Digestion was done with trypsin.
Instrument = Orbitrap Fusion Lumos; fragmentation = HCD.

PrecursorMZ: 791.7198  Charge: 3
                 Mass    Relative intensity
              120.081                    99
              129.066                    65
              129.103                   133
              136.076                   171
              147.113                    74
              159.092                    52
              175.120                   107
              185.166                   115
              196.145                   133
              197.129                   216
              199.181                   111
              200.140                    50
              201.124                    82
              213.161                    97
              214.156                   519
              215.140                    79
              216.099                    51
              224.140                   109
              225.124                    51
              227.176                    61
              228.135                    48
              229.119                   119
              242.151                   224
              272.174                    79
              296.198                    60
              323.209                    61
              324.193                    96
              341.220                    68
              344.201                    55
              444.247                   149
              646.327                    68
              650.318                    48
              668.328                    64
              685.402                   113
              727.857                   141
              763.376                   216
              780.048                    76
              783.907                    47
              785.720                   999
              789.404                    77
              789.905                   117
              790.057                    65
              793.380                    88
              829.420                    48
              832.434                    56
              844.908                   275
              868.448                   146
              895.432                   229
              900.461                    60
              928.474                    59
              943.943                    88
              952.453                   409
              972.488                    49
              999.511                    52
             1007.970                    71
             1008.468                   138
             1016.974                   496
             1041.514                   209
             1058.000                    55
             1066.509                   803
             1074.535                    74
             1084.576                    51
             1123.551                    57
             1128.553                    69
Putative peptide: QIVENTYAYYRDGDNSVLPR [high]
Modifications: none
Molecular formula: C104H157N29O35
Calculated mass: 2372.1397 Da
Mass error: -0.9 ppm
Measured neutral mass: 2372.138 Da
Assigned peaks: 175.120 = y1+ +R | 272.174 = y2+ +P | 685.402 = y6+ | 646.327 = y11++ | 727.857 = y12++ +Y | 763.376 = y13++ +A | 844.908 = y14++ +Y | 895.432 = y15++ +T | 952.453 = y16++ +N | 1016.974 = y17++ +E | 1066.509 = y18++ +V | 242.151 = b2+ +QI | 341.220 = b3+ +V | 943.943 = y16-NH3++ | 1007.970 = y17-H2O++ | 1008.468 = y17-NH3++ | 1058.000 = y18-NH3++ | 224.140 = b2-H2O+ | 225.124 = b2-NH3+ | 323.209 = b3-H2O+ | 324.193 = b3-NH3+ | 668.328 = b6-NH3+ | 214.156 = a2+ | 785.720 = precursor-H2O+++ | 185.166 = internal IV-CO | 201.124 = internal VE-CO | 213.161 = internal IV | 216.099 = internal NT | 229.119 = internal VE | 136.076 = Imm-Y